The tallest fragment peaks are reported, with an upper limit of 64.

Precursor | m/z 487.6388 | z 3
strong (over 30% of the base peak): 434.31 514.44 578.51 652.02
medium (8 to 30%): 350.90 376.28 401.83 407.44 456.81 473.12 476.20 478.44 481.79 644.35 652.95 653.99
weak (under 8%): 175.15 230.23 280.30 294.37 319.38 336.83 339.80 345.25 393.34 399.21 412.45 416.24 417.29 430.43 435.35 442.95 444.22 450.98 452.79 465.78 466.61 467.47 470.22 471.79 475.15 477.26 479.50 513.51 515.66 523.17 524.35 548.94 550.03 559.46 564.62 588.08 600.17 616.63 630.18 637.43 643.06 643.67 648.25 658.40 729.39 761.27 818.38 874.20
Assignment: (tmt)-K(tmt)LLVDQMR
Certainty: 99%
Other contenders: none in contention
PTMs: a TMT 6/10/11-plex tag on the N-terminus and a TMT 6/10/11-plex tag on K1; Error: -0.3 ppm; Cleavages seen: 6 of 7; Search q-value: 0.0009; From protein: Integrator complex subunit 8 (INTS8, Q75QN2); Position in protein: 475-482; Taxon: Homo sapiens; Neutral mass: 1459.895 Da
Peaks accounted for:
| m/z | ion |
|---|---|
| 175.15 | y1 |
| 434.31 | y3 |
| 648.25 | y5 |
| 761.27 | y6 |
| 350.90 | b2 2+ |
| 407.44 | b3 2+ |
| 456.81 | b4 2+ |
| 514.44 | b5 2+ |
| 578.51 | b6 2+ |
| 644.35 | b7 2+ |
| 559.46 | a1 |
| 481.79 | prec-H2O 3+ |
| 435.35 | y3 isotope |

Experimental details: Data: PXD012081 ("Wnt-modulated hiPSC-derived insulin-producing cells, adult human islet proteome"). The sample was obtained from Homo sapiens. Conditions of this sample: run type: fraction series; material: hiPSC-derived pancreatic endocrine cells and adult pancreatic islets (mixed in TMT pool); extract: basic pH reversed-phase peptide fraction. Enzymatic digestion was performed using trypsin. Instrument: Orbitrap Fusion (fragmentation by CID). Low-resolution MS/MS; allow 0.5 m/z on fragment masses.